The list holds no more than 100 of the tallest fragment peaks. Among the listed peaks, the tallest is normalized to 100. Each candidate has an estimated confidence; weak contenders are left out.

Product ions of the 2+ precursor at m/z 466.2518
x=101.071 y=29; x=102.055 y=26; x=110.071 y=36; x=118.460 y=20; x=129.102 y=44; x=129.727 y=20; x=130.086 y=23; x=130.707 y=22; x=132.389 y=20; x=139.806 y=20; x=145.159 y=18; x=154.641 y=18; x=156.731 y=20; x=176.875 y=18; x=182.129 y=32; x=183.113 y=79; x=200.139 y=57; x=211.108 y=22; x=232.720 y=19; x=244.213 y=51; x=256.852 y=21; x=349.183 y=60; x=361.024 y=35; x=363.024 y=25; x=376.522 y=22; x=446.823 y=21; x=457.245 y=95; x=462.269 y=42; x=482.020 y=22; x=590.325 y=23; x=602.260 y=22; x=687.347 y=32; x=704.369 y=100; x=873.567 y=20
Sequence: QVNQISSR (99%)
PTMs: none
Precursor mass error: +0.8 ppm
Backbone bonds with an ion: 4 of 7
Protein: Tubulin gamma chain (G-TUB, P54401)
Position in protein: 273-280
Taxon: Entamoeba histolytica
Matched peaks: 101.071 a1 | 200.139 a2 | 211.108 b2-NH3 | 349.183 y3 | 457.245 p-H2O++ | 462.269 y4 | 590.325 y5 | 687.347 y6-NH3 | 704.369 y6

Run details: The biological material was derived from Entamoeba histolytica HM-1:IMSS. Recorded for this sample: strain: HM-1:IMSS; material: trophozoites; genotype: HA-EhRacM overexpression; treatment: DSP crosslinking; medium: BIS medium; extract: anti-HA co-immunoprecipitation eluate. The protease here was trypsin. MS/MS acquired on Orbitrap Fusion Lumos.